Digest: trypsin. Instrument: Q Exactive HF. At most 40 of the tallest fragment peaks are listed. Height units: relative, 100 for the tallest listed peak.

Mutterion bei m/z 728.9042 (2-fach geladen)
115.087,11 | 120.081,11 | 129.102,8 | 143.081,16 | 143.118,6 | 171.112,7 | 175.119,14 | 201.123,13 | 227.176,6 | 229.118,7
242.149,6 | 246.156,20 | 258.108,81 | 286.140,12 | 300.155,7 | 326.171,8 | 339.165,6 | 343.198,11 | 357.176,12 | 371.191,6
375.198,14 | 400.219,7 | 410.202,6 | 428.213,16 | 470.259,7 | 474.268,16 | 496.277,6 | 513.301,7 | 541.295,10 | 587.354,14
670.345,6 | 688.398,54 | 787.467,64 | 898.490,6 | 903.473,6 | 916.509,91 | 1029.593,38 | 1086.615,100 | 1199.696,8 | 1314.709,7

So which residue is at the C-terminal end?
R = arginine.

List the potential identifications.
AADLGLEVTLVEAR 99%

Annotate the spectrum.
a2 115.09; b2 143.08; int LG-CO 143.12; int LG 171.11; y1 175.12; int VT 201.12; int DL 229.12; y2 246.16; b3 258.11; int DLG 286.14; int ADL 300.16; a4 343.20; int ADLG 357.18; b4 371.19; y3 375.20; a5 400.22; b5-H2O 410.20; b5 428.21; y4 474.27; a6 513.30; b6 541.30; y5 587.35; b7 670.35; y6 688.40; y7 787.47; y8-H2O 898.49; y8 916.51; y9 1029.59; y10 1086.62; y11 1199.70

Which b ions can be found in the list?
b2, b3, b4, b5, b6 and b7.

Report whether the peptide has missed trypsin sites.
No missed cleavages.